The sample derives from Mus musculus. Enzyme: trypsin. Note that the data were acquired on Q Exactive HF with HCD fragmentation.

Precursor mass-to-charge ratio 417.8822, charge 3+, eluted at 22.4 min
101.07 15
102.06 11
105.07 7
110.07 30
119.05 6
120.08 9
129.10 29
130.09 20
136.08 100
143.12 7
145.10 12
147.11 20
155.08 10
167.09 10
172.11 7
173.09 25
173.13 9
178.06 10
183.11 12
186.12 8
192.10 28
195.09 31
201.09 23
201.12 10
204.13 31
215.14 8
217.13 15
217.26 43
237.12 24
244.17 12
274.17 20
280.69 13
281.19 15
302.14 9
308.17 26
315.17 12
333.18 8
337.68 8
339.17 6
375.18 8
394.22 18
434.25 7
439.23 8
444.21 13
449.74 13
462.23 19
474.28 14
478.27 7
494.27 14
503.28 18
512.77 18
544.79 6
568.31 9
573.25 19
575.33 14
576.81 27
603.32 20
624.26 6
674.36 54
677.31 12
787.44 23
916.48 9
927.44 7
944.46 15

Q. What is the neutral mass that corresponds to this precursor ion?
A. 1250.625 Da; that is (m/z − 1.00728) times 3.

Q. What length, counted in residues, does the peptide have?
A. Residues: 11.

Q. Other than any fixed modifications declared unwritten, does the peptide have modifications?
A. No modifications to list.

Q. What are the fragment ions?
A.
ion	m/z
y1	147.11
y2	204.13
y4	474.28
y5	603.32
y6	674.36
y6++	337.68
y7	787.44
y7++	394.22
y8	916.48
y9++	494.27
y10++	544.79
y1-H2O	129.10
y1-NH3	130.09
y2-H2O	186.12
y3-NH3++	172.11
y8-H2O++	449.74
a2	237.12
int(TAE)	302.14
imm E	102.06
imm Y	136.08

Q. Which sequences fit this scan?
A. YTAEIAENRGK
ID confidence: 99%
Lower-ranked matches: -

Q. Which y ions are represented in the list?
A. y1, y2, y4, y5, y6, y7, y8, y9 and y10.

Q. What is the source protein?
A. Receptor-type tyrosine-protein phosphatase eta (Ptprj, Q64455), residues 959 to 969.

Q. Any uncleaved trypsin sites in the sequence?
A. 1 (after R9).